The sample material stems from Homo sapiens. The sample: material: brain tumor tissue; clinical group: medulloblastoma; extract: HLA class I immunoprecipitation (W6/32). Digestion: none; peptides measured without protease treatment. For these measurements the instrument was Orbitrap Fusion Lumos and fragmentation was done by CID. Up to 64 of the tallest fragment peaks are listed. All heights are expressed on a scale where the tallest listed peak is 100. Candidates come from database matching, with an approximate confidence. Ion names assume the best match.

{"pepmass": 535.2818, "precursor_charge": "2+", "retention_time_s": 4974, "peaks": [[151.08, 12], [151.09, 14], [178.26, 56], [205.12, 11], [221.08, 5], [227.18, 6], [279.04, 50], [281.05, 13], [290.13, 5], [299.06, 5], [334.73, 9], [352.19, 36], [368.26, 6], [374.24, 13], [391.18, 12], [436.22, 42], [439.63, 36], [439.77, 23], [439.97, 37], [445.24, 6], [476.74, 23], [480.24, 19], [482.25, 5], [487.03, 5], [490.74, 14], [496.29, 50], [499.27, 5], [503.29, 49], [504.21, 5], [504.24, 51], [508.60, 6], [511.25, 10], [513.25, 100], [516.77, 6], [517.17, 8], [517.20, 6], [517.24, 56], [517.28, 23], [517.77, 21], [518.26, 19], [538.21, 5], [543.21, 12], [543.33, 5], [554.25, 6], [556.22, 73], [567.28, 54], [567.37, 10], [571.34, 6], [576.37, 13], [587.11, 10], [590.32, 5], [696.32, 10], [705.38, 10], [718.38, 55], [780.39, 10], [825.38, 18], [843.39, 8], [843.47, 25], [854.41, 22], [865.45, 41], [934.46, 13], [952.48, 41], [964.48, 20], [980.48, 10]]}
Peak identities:
  205.12 y2
  352.19 y3
  480.24 y4
  567.28 y5
  696.32 y6
  843.39 y7
  227.18 b2
  374.24 b3
  503.29 b4
  590.32 b5
  718.38 b6
  865.45 b7
  952.48 b8
  825.38 y7-H2O
  934.46 b8-H2O
Hits:
1. ILFESQFSV (99%)
Elemental formula: C51H76N10O15
Precursor error: -0.1 ppm
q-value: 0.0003